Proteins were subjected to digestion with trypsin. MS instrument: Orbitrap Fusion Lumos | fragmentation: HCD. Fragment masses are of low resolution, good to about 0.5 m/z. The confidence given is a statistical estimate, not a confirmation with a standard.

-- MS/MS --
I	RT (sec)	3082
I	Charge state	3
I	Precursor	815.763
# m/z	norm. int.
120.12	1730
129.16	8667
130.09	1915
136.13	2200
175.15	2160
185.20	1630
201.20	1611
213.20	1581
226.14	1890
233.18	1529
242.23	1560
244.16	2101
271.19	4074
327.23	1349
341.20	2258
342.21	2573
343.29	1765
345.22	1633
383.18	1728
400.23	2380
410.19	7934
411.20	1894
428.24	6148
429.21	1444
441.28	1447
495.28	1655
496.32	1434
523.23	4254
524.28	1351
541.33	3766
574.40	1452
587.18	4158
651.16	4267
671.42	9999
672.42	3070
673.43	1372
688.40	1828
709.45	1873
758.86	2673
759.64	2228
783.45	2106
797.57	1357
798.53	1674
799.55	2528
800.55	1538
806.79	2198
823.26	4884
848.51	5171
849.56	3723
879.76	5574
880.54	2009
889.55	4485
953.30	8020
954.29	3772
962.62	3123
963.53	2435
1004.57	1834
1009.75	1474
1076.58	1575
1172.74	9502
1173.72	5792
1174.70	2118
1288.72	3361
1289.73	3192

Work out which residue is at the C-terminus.
Arginine, R.

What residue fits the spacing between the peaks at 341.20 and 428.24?
Here the gap is 87.04, a match for serine (S) with its residue mass of 87.03.

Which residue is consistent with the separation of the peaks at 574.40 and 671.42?
Delta = 97.02; match: proline (P) (residue mass 97.05).

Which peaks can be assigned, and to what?
671.42: y6
1172.74: y10
953.30: y16++
410.19: b4-H2O
428.24: b4
1173.72: y10 isotope
879.76: y15++
823.26: y14++
651.16: y11++
587.18: y10++
271.19: y2-NH3 or b5++
541.33: b5
962.62: y8
672.42: y6 isotope
758.86: y13++
799.55: y7
963.53: y8 isotope
400.23: a4 or y7++
341.20: b3
136.13: Y immonium
175.15: y1
783.45: b7-H2O
688.40: b6
120.12: F immonium
800.55: y7 isotope
1009.75: y17++
574.40: y5
429.21: b4 isotope

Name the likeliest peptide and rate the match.
[Gln->pyro-Glu]-QDNSLFIQTDKPIYKPGQTIR (99%)